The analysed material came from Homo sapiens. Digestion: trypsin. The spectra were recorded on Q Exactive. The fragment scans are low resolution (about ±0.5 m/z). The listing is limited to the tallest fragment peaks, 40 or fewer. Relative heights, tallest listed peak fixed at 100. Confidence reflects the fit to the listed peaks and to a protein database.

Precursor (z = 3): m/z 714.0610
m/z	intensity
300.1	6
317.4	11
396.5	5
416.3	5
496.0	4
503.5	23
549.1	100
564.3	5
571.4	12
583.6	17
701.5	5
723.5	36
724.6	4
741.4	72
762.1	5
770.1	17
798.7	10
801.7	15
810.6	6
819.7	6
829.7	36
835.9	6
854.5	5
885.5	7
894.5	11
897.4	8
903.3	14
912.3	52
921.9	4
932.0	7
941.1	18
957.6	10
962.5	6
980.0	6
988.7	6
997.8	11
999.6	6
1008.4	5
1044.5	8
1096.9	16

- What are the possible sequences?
  DTTPLNVLCSPGIQVVSVGIK
Reliability: almost certain, 99%

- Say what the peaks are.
  549.1 is y11 2+; 741.4 is b7; 912.3 is y18 2+; 723.5 is b7-H2O; 829.7 is y8; 503.5 is y5; 941.1 is b19 2+; 770.1 is b15 2+; 583.6 is y12-H2O 2+; 1096.9 is y11; 903.3 is y18-H2O 2+; 571.4 is b11 2+; 997.8 is b20 2+; 317.4 is y3; 957.6 is b9; 1044.5 is b10; 810.6 is b16-H2O 2+; 819.7 is b16 2+; 988.7 is b20-H2O 2+; 999.6 is y10; 416.3 is y4; 701.5 is y7; 724.6 is b7-H2O 13C

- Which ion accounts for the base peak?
  For m/z 549.1, the assignment is y11 2+: the last 11 residues (PGIQVVSVGIK), charge 2+.

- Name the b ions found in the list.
  b7, b9, b10, b11, b15, b16, b19 and b20.

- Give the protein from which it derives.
  Collagen alpha-1(VI) chain (COL6A1, P12109), residues 737 to 757.